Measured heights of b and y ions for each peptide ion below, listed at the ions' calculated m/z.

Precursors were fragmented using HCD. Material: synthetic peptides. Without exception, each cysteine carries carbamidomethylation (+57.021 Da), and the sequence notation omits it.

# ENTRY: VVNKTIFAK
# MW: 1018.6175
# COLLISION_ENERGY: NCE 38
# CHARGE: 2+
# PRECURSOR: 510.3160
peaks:
(147.1128 1.00) <y1>
(199.1441 0.42) <b2>
(218.1499 0.65) <y2>
(354.2262 0.11) <y6(2+)>
(365.2183 0.77) <y3>
(411.2476 0.15) <y7(2+)>
(460.7818 0.10) <y8(2+)>
(478.3024 0.39) <y4>
(579.3501 0.73) <y5>
(707.4450 0.44) <y6>
(821.4880 0.90) <y7>
(920.5564 0.25) <y8>

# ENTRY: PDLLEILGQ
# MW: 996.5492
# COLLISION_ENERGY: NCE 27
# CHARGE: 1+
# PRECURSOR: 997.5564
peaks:
(204.0979 0.04) <y2>
(213.0870 0.06) <b2>
(317.1819 0.04) <y3>
(326.1711 0.26) <b3>
(430.2660 0.04) <y4>
(439.2551 0.21) <b4>
(559.3086 0.05) <y5>
(568.2977 0.93) <b5>
(672.3926 0.02) <y6>
(681.3818 1.00) <b6>
(794.4658 0.41) <b7>
(851.4873 0.14) <b8>

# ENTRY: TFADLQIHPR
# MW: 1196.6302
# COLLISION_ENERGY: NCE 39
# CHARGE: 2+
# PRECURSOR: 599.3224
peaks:
(175.1190 0.51) <y1>
(249.1234 0.73) <b2>
(272.1717 1.00) <y2>
(320.1605 0.08) <b3>
(382.2323 0.02) <y6(2+)>
(409.2306 0.46) <y3>
(435.1874 0.16) <b4>
(439.7458 0.02) <y7(2+)>
(475.2643 0.02) <y8(2+)>
(522.3147 0.44) <y4>
(548.2715 0.05) <b5>
(548.7985 0.01) <y9(2+)>
(650.3733 0.53) <y5>
(676.3301 0.01) <b6>
(763.4573 0.67) <y6>
(878.4843 0.43) <y7>
(949.5214 0.84) <y8>
(1096.5898 0.03) <y9>

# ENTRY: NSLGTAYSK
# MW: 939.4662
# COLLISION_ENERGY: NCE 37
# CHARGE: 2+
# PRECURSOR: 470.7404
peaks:
(147.1128 0.22) <y1>
(202.0822 0.39) <b2>
(234.1448 0.68) <y2>
(315.1663 0.13) <b3>
(397.2082 0.48) <y3>
(468.2453 0.28) <y4>
(569.2930 0.16) <y5>
(626.3144 1.00) <y6>
(739.3985 0.25) <y7>
(826.4305 0.07) <y8>

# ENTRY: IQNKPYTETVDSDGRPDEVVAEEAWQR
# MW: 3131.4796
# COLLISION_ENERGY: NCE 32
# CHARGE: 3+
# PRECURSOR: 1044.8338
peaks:
(175.1190 0.11) <y1>
(242.1499 0.30) <b2>
(356.1928 0.13) <b3>
(484.2878 0.05) <b4>
(560.2939 0.08) <y4>
(689.3365 0.05) <y5>
(818.3792 0.03) <y6>
(821.4026 0.38) <y14(2+)>
(889.4163 0.05) <y7>
(922.4321 0.22) <y16(2+)>
(979.9456 0.03) <y17(2+)>
(988.4847 0.03) <y8>
(1029.4797 0.06) <y18(2+)>
(1080.0037 0.06) <y19(2+)>
(1087.5531 0.03) <y9>
(1144.5249 0.03) <y20(2+)>
(1195.0487 0.13) <y21(2+)>
(1216.5957 0.14) <y10>
(1276.5804 0.06) <y22(2+)>
(1325.1068 1.00) <y23(2+)>
(1389.1543 0.03) <y24(2+)>
(1428.6754 0.06) <y12>
(1446.1758 0.06) <y25(2+)>
(1491.6962 0.03) <b13>
(1641.7980 0.03) <y14>

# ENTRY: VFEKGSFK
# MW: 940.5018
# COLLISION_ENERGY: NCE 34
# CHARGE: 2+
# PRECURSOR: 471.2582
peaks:
(147.1128 0.53) <y1>
(247.1441 0.29) <b2>
(283.6685 0.03) <y5(2+)>
(294.1812 0.15) <y2>
(348.1898 0.04) <y6(2+)>
(376.1867 0.02) <b3>
(381.2133 0.10) <y3>
(421.7240 0.66) <y7(2+)>
(438.2347 0.64) <y4>
(561.3031 0.02) <b5>
(566.3297 0.65) <y5>
(648.3351 0.04) <b6>
(695.3723 1.00) <y6>
(842.4407 0.82) <y7>

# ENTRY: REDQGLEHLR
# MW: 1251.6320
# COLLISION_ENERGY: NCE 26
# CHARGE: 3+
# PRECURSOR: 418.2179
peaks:
(175.1190 0.14) <y1>
(213.1346 0.25) <y3(2+)>
(265.1219 0.11) <b4(2+)>
(277.6559 0.07) <y4(2+)>
(288.2030 0.18) <y2>
(293.6326 0.11) <b5(2+)>
(334.1979 0.07) <y5(2+)>
(362.7086 0.07) <y6(2+)>
(401.1779 0.36) <b3>
(425.2619 0.61) <y3>
(426.7379 0.04) <y7(2+)>
(483.2254 0.07) <b8(2+)>
(529.2365 0.11) <b4>
(554.3045 0.82) <y4>
(586.2579 1.00) <b5>
(667.3886 0.11) <y5>
(699.3420 0.25) <b6>
(724.4100 0.14) <y6>
(828.3846 0.11) <b7>

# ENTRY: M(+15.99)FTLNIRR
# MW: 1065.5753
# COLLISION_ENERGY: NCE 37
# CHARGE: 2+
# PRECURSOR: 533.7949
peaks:
(175.1190 1.00) <y1>
(279.6772 0.05) <y4(2+)>
(295.1111 0.20) <b2>
(331.2201 0.05) <y2>
(336.2192 0.15) <y5(2+)>
(386.7430 0.25) <y6(2+)>
(396.1588 0.08) <b3>
(444.3041 0.03) <y3>
(460.2773 0.30) <y7(2+)>
(558.3470 0.16) <y4>
(671.4311 0.16) <y5>
(736.3698 0.02) <b6>
(772.4788 0.27) <y6>
(892.4709 0.03) <b7>
(919.5472 0.03) <y7>

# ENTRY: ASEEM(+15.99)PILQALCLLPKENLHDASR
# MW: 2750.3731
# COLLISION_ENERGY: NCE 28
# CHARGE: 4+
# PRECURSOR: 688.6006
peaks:
(159.0764 0.06) <b2>
(288.1190 0.04) <b3>
(293.1406 0.03) <y5(2+)>
(333.1881 0.05) <y3>
(389.5353 0.01) <y10(3+)>
(417.1616 0.11) <b4>
(448.2150 0.05) <y4>
(518.2682 0.05) <y13(3+)>
(535.2729 0.01) <y9(2+)>
(555.9629 0.04) <y14(3+)>
(564.1970 0.14) <b5>
(579.6419 0.05) <y15(3+)>
(583.7993 0.41) <y10(2+)>
(585.2739 0.04) <y5>
(622.3281 0.04) <y16(3+)>
(640.3413 0.13) <y11(2+)>
(660.0228 0.11) <y17(3+)>
(696.8834 0.09) <y12(2+)>
(697.7175 0.03) <y18(3+)>
(730.0684 1.00) <y19(3+)>
(774.3339 0.04) <b7>
(776.8987 0.24) <y13(2+)>
(779.0802 0.20) <y20(3+)>
(812.4009 0.03) <y7>
(822.0944 0.01) <y21(3+)>
(833.4407 0.14) <y14(2+)>
(868.9592 0.18) <y15(2+)>
(887.4179 0.01) <b8>
(932.9885 0.14) <y16(2+)>
(941.4435 0.03) <y8>
(989.5306 0.24) <y17(2+)>
(1015.4765 0.01) <b9>
(1046.0726 0.03) <y18(2+)>
(1086.5135 0.03) <b10>
(1094.5990 0.09) <y19(2+)>
(1166.5913 0.10) <y10>

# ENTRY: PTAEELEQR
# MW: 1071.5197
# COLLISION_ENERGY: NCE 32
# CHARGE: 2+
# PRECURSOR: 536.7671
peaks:
(175.1190 0.10) <y1>
(199.1077 0.42) <b2>
(270.1448 0.09) <b3>
(303.1775 0.26) <y2>
(399.1874 0.09) <b4>
(432.2201 0.12) <y3>
(488.2407 0.02) <y8(2+)>
(528.2300 0.06) <b5>
(545.3042 0.20) <y4>
(641.3141 0.03) <b6>
(674.3468 0.29) <y5>
(770.3567 0.02) <b7>
(803.3893 0.36) <y6>
(874.4265 1.00) <y7>
(975.4742 0.76) <y8>

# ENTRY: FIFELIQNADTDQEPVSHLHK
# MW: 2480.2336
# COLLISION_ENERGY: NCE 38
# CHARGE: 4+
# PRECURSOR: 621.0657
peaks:
(147.1128 0.21) <y1>
(261.1598 0.64) <b2>
(284.1717 0.32) <y2>
(397.2558 0.09) <y3>
(408.2282 0.19) <b3>
(409.2376 0.12) <y7(2+)>
(534.3147 0.40) <y4>
(537.2708 0.49) <b4>
(595.3016 0.05) <y10(2+)>
(621.3467 0.44) <y5>
(645.8255 0.02) <y11(2+)>
(650.3548 0.24) <b5>
(703.3389 0.05) <y12(2+)>
(720.4152 0.08) <y6>
(763.4389 0.09) <b6>
(817.4679 1.00) <y7>
(946.5105 0.13) <y8>
(1074.5691 0.06) <y9>
(1189.5961 0.09) <y10>

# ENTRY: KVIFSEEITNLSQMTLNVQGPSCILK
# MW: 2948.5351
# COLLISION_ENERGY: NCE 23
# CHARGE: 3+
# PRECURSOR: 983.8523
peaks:
(717.3964 0.29) <y6>
(774.4178 1.00) <y7>
(861.4426 0.14) <b15(2+)>
(902.4764 0.57) <y8>
(946.5244 0.29) <b8>
(975.0060 0.71) <b17(2+)>
(1001.5448 0.29) <y9>
(1024.5403 0.43) <b18(2+)>
(1115.5878 0.57) <y10>
(1228.6719 0.14) <y11>
(1274.6991 0.14) <b11>
(1329.7195 0.29) <y12>
(1361.6931 0.14) <y24(2+)>